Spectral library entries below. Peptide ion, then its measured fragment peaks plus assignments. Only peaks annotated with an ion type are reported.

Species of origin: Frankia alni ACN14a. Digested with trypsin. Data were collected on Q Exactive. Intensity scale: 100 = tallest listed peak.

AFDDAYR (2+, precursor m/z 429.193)
120.08, 100% [imm F]
191.12, 85% [a2]
639.27, 39% [y5]
175.12, 33% [y1]
409.22, 24% [y3]
524.25, 22% [y4]
219.11, 11% [b2]
158.09, 6% [y1-NH3]
321.16, 5% [y2-NH3]
136.08, 4% [imm Y]
302.10, 4% [internal-DDA]
338.18, 3% [y2]
112.09, 3% [imm R-NH3]
Match confidence: almost certain

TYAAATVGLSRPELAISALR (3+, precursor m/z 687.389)
898.52, 100% [y18++]
237.12, 94% [a2]
827.49, 45% [y16++]
863.00, 45% [y17++]
691.91, 41% [y13++]
791.97, 39% [y15++]
265.12, 34% [b2]
741.44, 21% [y14++]
336.16, 21% [b3]
969.57, 13% [y9]
175.12, 12% [y1]
889.52, 9% [y18-H2O++]
663.40, 6% [y12++]
606.85, 6% [y11++]
854.50, 5% [y17-H2O++ isotope]
318.15, 5% [b3-H2O]
143.08, 4% [internal-AA]
407.19, 4% [b4]
743.48, 4% [y7]
818.49, 3% [y16-H2O++]
288.20, 3% [y2]
389.18, 3% [b4-H2O]
853.99, 3% [y17-H2O++]
235.11, 3% [internal-YA]
306.14, 3% [internal-YAA]
1365.79, 3% [y13-NH3]
258.14, 2% [internal-TVG]
980.05, 2% [y19++]
173.09, 2% [internal-AT]
460.22, 2% [b5-H2O]
1195.68, 2% [y11-NH3]
478.23, 2% [b5]
446.27, 2% [y4]
315.17, 2% [internal-AAAT]
271.18, 2% [y2-NH3]
Match confidence: almost certain